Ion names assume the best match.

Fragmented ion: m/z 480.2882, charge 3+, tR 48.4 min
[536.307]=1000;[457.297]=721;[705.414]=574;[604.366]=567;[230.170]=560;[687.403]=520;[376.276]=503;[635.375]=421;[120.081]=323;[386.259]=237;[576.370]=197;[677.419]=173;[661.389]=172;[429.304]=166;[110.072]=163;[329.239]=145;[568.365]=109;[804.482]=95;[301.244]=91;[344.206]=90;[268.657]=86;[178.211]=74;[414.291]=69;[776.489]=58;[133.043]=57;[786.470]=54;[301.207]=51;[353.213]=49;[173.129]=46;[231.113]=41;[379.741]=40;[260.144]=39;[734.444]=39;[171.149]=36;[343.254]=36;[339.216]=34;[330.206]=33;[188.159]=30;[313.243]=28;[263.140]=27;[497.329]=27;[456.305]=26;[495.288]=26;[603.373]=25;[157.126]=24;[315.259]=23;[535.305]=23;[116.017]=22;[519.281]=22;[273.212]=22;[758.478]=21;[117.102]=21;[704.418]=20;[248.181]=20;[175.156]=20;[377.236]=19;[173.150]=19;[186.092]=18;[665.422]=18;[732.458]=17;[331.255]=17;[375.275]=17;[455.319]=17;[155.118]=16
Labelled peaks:
536.307,y2
457.297,b3
705.414,b5
604.366,b4
230.170,tag ion
687.403,b5-H2O
376.276,y1
635.375,y3
120.081,imm. F
386.259,b2
576.370,a4
677.419,a5
429.304,a3
329.239,b1
804.482,b6
301.244,a1
268.657,y2(2+)
776.489,a6
133.043,imm. C(cam)
786.470,b6-H2O
260.144,y2-NH3(2+)
734.444,y4
519.281,y2-NH3
Likeliest peptide: (tmt)-VGAFTVVC(cam)K(tmt)
Assignment confidence: 0.99
Modifications: a TMT 6/10/11-plex tag on the N-terminus, carbamidomethylation on C8 and a TMT 6/10/11-plex tag on K9 | Chemical formula: C60[13C]8H113N13[15N]2O16S | Monoisotopic mass: 1437.8420 Da | Precursor error: +0.6 ppm | Intensity explained: 81% | Backbone bonds with an ion: 8 of 8 | Species: Mus musculus | Observed mass: 1437.843 Da | Residues the ladder does not order: none

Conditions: In terms of species, the sample is from Mus musculus. Enzyme used for proteolysis: trypsin. Measured on LTQ Orbitrap Elite (HCD).